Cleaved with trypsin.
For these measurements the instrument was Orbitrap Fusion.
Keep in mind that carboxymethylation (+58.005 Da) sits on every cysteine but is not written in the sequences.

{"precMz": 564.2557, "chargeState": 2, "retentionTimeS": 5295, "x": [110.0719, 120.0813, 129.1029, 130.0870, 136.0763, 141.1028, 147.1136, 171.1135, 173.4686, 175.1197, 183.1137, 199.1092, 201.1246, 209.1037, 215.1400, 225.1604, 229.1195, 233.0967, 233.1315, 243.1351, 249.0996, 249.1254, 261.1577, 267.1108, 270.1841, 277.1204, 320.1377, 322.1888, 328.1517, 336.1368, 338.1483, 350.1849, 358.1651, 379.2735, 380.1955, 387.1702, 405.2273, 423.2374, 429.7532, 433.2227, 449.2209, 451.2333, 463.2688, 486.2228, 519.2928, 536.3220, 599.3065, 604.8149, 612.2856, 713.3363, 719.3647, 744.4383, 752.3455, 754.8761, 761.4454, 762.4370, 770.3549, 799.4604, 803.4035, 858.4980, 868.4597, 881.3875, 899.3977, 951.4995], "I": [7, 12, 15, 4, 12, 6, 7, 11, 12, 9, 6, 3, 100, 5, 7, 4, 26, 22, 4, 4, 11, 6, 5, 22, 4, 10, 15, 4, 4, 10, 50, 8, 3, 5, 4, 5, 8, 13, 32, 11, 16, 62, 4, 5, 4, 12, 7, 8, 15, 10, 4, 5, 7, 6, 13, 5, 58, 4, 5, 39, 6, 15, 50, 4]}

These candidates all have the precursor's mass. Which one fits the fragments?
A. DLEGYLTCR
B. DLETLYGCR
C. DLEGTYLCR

DLEGTYLCR, listed as C.

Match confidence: very strong
Fragment annotation:
imm Y: 136.0763
y1: 175.1197
a2: 201.1246
b2: 229.1195
y2: 336.1368
b3: 358.1651
y3: 449.2209
y4: 612.2856
y5: 713.3363
y6-18: 752.3455
y6: 770.3549
y7-18: 881.3875
y7: 899.3977